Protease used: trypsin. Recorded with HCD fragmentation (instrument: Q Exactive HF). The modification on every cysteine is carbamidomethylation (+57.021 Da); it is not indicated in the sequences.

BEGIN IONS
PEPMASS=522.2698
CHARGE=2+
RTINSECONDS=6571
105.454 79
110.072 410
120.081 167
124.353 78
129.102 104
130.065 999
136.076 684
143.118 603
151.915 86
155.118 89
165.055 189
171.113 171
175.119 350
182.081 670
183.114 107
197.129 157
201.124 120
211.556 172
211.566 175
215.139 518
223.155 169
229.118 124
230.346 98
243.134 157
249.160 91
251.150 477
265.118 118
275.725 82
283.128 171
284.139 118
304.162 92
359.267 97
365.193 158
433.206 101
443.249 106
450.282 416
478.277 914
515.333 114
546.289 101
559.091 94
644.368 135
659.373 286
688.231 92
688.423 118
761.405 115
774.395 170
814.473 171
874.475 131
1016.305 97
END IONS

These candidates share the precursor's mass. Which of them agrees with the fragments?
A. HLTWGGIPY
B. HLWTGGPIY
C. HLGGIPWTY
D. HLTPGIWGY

The answer is C. How many b and y ions does each candidate match? 2 for A, 2 for B, 6 for C and 2 for D.

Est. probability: 99%
Peaks accounted for: immonium H at 110.072, immonium Y at 136.076, y1 at 182.081, a2 at 223.155, b2 at 251.150, y2-H2O at 265.118, y2 at 283.128, b4 at 365.193, a5 at 450.282, b5 at 478.277, b7 at 761.405